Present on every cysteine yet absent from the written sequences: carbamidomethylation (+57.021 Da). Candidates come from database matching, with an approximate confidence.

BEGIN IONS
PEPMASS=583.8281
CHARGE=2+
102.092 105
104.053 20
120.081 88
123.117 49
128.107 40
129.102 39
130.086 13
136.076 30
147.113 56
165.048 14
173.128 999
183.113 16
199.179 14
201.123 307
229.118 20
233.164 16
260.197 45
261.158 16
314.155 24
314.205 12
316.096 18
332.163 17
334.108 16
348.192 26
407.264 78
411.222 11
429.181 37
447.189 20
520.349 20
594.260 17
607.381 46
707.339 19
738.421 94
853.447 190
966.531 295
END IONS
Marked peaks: 147.113 [y1] | 260.197 [y2] | 407.264 [y3] | 520.349 [y4] | 607.381 [y5] | 738.421 [y6] | 853.447 [y7] | 966.531 [y8] | 201.123 [b2] | 314.205 [b3] | 129.102 [y1-H2O] | 130.086 [y1-NH3] | 183.113 [b2-H2O] | 411.222 [b4-H2O] | 173.128 [a2] | 229.118 [internal-LD] | 233.164 [internal-LF-CO] | 261.158 [internal-LF] | 314.155 [internal-MSL-H2O] | 316.096 [internal-DMS-H2O] | 332.163 [internal-MSL] | 334.108 [internal-DMS] | 348.192 [internal-SLF] | 447.189 [internal-LDMS] | 104.053 [Imm-M] | 120.081 [Imm-F]
Top hit: SILDMSLFLK (prob. 0.99)
Calculated monoisotopic mass: 1165.6417 Da | Intensity explained: 88% | Precursor neutral mass: 1165.642 Da | Order taken from the database: S1-I2

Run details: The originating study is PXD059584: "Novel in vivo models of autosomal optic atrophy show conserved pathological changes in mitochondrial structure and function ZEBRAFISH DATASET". Species of origin: Danio rerio. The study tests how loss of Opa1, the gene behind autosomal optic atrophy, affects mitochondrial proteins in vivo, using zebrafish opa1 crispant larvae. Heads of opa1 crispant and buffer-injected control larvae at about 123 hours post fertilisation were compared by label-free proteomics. The sample: material: larval heads. Digest: trypsin. Instrument used: Q Exactive. Where isotope peaks gave a fragment's charge, it was converted to its singly charged m/z.